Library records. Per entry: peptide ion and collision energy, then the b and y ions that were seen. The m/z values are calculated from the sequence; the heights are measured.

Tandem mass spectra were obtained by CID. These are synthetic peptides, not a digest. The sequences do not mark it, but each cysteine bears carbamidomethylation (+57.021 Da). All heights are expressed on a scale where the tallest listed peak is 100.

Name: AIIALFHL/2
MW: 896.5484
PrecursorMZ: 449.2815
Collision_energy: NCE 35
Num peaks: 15
132.102 2 y1
185.128 32 b2
269.161 5 y2
298.213 20 b3
357.221 39 y6^2
369.250 20 b4
383.734 15 b7^2
413.763 4 y7^2
416.229 27 y3
482.334 24 b5
529.313 25 y4
600.350 46 y5
629.402 4 b6
713.434 100 y6
766.461 14 b7

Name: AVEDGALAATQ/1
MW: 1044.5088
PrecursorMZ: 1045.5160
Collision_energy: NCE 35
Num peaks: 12
390.198 1 y4
415.182 1 b4
503.282 5 y5
543.241 4 b6
574.320 2 y6
631.341 4 y7
656.325 28 b7
727.362 62 b8
746.368 6 y8
798.399 100 b9
875.411 30 y9
899.447 76 b10

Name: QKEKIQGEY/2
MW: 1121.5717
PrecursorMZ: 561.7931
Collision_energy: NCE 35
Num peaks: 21
182.081 27 y1
257.161 3 b2
257.653 3 b4^2
311.124 6 y2
368.145 25 y3
369.195 13 y6^2
386.203 8 b3
406.735 3 b7^2
433.716 36 y7^2
471.256 100 b8^2
496.204 48 y4
497.764 22 y8^2
514.298 30 b4
609.288 21 y5
627.382 5 b5
737.383 29 y6
755.441 16 b6
812.462 19 b7
866.425 49 y7
941.505 6 b8
994.520 5 y8

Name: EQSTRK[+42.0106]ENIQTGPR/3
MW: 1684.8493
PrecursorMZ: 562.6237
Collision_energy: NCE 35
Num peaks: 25
175.119 2 y1
258.108 5 b2
272.172 10 y2
279.653 11 y5^2
329.193 49 y3
336.195 11 y6^2
393.217 7 y7^2
430.241 100 y4
451.222 4 b7^2
457.738 2 y8^2
508.244 6 b8^2
542.791 9 y9^2
558.299 35 y5
602.289 4 b5
620.841 21 y10^2
628.815 9 b10^2
671.383 50 y6
679.339 6 b11^2
707.850 2 b12^2
714.881 83 y12^2
785.426 36 y7
901.437 2 b7
914.469 5 y8
1015.480 1 b8
1128.564 1 b9

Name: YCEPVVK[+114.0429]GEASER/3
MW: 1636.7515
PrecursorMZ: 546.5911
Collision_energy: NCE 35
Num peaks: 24
175.119 3 y1
296.140 3 y5^2
304.162 3 y2
324.101 20 b2
391.194 12 y3
445.720 89 y7^2
453.144 19 b3
462.231 26 y4
495.739 36 b7^2
524.250 2 b8^2
588.771 4 b9^2
591.273 14 y5
593.315 76 y10^2
624.290 3 b10^2
648.295 81 y6
649.265 100 b5
657.836 32 y11^2
667.806 3 b11^2
732.327 1 b12^2
737.851 16 y12^2
748.333 53 b6
890.433 7 y7
989.501 1 y8
990.471 1 b7